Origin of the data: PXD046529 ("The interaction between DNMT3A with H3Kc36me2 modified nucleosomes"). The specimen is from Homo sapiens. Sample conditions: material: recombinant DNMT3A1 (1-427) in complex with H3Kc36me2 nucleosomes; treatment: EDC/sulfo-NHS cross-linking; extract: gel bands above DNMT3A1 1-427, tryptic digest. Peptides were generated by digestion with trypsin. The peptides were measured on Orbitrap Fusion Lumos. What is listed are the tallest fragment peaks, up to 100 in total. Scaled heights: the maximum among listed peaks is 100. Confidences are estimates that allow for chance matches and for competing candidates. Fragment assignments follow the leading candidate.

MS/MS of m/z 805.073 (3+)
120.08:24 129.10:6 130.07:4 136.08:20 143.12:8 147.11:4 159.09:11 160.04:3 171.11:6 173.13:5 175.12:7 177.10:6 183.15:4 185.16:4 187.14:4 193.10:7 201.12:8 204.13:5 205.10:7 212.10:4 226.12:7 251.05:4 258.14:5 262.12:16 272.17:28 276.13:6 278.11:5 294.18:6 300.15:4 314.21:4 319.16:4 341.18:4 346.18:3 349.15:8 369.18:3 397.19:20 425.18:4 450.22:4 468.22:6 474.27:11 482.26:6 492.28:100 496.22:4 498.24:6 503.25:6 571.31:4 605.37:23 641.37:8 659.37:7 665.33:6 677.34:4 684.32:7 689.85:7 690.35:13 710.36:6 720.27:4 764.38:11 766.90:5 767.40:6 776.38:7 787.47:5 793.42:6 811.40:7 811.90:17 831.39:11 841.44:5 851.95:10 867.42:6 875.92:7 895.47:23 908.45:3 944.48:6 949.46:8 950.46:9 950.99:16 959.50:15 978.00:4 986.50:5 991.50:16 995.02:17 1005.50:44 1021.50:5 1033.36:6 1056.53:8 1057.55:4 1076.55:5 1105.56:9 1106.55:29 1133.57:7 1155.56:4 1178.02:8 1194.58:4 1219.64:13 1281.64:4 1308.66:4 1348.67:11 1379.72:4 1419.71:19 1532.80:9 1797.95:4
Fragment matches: 1005.50 (y8) | 1106.55 (y9) | 120.08 (imm(F)) | 895.47 (y16++) | 397.19 (a4) | 136.08 (imm(Y)) | 1419.71 (y12) | 995.02 (y18++) | 950.99 (y17-NH3++) | 262.12 (b3) | 959.50 (y17++) | 1219.64 (y10) | 1348.67 (y11) | 851.95 (y15++) | 1532.80 (y13) | 349.15 (int GGYA) | 1133.57 (y21++) | 205.10 (b2) | 767.40 (y13++ iso1) | 710.36 (y12++) | 793.42 (y6) | 129.10 (y1-H2O) | 468.22 (a5) | 503.25 (y8++) | 177.10 (a2) | 665.33 (y5) | 1076.55 (y19++) | 258.14 (int SGL) | 278.11 (int GGY) | 986.50 (y18-NH3++) | 766.90 (y13++) | 1194.58 (b12) | 319.16 (y2) | 147.11 (y1) | 425.18 (b4) | 341.18 (int PDK) | 496.22 (b5) | 908.45 (y7)
Sequences that fit:
#1 FGGYAQSGLLAEITPDKAFQD(cam)K [fair]
#2 FGGYAQSGLLAEITPDKAFQDK(cam) [speculative]
Localization is not certain.